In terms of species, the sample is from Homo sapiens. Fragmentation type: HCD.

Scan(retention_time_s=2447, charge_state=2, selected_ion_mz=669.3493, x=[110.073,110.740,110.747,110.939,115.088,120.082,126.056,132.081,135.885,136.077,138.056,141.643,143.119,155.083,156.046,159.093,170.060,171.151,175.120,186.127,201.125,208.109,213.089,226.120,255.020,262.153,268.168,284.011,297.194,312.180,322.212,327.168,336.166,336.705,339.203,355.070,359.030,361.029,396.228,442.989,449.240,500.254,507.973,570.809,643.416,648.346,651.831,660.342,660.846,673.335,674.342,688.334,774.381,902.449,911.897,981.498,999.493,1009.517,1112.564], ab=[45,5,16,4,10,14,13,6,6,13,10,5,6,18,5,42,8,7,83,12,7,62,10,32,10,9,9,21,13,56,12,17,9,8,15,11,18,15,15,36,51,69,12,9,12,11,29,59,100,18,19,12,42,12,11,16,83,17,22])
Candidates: {"QPLPQTSHHHR": "99%"}
Modified residues: none | Formula: C57H88N22O16 | Theoretical neutral mass: 1336.6749 Da | Precursor error: +6.9 ppm | Matched intensity: 50% | Protein match: Insulin-like 3 (INSL3, P51460) | Organism: Homo sapiens | Measured neutral mass: 1336.684 Da | Order not fixed by the main ion series: Q1-P2, S7-H8
Marked peaks: imm(H) (110.073), y1 (175.120), b2-H2O (208.109), b2 (226.120), y2 (312.180), internal PQT (327.168), b3 (339.203), y3 (449.240), y8 2+ (500.254), b6-NH3 (648.346), prec-H2O 2+ (660.342), y5 (673.335), y6 (774.381), y7 (902.449), y8 (999.493)